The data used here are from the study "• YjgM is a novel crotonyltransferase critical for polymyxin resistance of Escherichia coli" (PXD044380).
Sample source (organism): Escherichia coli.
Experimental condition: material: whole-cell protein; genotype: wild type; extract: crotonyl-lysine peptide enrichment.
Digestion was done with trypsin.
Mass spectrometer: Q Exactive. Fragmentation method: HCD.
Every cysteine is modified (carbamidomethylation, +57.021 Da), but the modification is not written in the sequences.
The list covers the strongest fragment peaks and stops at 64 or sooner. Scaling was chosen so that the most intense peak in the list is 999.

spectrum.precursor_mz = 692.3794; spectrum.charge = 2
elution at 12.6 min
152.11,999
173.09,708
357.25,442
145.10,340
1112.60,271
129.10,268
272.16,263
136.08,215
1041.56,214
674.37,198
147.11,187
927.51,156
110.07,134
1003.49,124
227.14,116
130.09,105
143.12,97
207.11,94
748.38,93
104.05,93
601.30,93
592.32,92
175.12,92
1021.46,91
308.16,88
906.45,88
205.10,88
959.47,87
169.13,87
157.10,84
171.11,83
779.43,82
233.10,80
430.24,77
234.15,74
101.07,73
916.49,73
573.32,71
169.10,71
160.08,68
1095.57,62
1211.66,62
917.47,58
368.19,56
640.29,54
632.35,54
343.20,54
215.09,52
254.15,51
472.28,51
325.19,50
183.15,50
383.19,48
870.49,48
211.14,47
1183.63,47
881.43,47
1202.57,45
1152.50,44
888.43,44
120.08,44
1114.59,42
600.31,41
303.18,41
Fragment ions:
y1-H2O 129.10
y1-NH3 130.09
int. AV-CO 143.12
a2 145.10
y1 147.11
int. AV 171.11
b2 173.09
int. PL-CO 183.15
int. PL 211.14
b3-H2O 254.15
b3 272.16
b4-H2O 325.19
b4 343.20
y3 357.25
int. NGK[+68.0262] 368.19
y4 472.28
y5 573.32
y6 674.37
y7 870.49
y8 927.51
y9 1041.56
y10-NH3 1095.57
y10 1112.60
y11 1211.66
Candidate sequences:
1. TAVANGK[+68.0262]TTDPLK, probability 90%
Molecular formula: C60H102N16O21; Calculated mass: 1382.7405 Da; Matched intensity: 49%; Source protein: Flagellin (fliC, P04949); Species: Escherichia coli; Neutral mass: 1382.744 Da; Peptide ends: one end was not made by the enzyme; Order not fixed by the main ion series: T1-A2, P11-L12